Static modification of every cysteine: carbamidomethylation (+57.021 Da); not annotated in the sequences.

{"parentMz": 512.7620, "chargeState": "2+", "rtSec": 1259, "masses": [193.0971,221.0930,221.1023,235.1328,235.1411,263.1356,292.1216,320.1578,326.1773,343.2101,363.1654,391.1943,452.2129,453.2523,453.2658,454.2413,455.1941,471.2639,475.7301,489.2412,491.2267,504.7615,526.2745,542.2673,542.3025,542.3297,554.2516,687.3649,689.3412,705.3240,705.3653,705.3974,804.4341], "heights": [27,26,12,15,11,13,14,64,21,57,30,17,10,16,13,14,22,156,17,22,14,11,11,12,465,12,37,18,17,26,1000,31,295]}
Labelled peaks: y3 +APR 343.2101, y4 +Q 471.2639, y5 +A 542.3025, y6 +Y 705.3653, y7 +V 804.4341, b2 +GY 221.0930, b3 +V 320.1578, b5 +YA 554.2516, y3-NH3 326.1773, y4-H2O 453.2523, y4-NH3 454.2413, a2 193.0971, internal-YV-CO 235.1411, internal-YV 263.1356, internal-YAQ 363.1654
Leading candidate: GYVYAQAPR
Posterior probability: 99%
Other possibilities: n/a
PTMs: none
Elemental formula: C47H69N13O13
Calculated monoisotopic mass: 1023.5138 Da
Mass error: -4.2 ppm
Bond coverage: 5 of 8
Protein match: UDP-N-acetylglucosamine 1-carboxyvinyltransferase (murA, B8GZB1)
Protein positions: 146-154

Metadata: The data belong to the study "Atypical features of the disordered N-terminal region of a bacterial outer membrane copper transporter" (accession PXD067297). The sample originates from Caulobacter vibrioides NA1000. The sample: strain: NA1000; medium: PYE. Proteins were digested with trypsin. The data come from timsTOF Pro.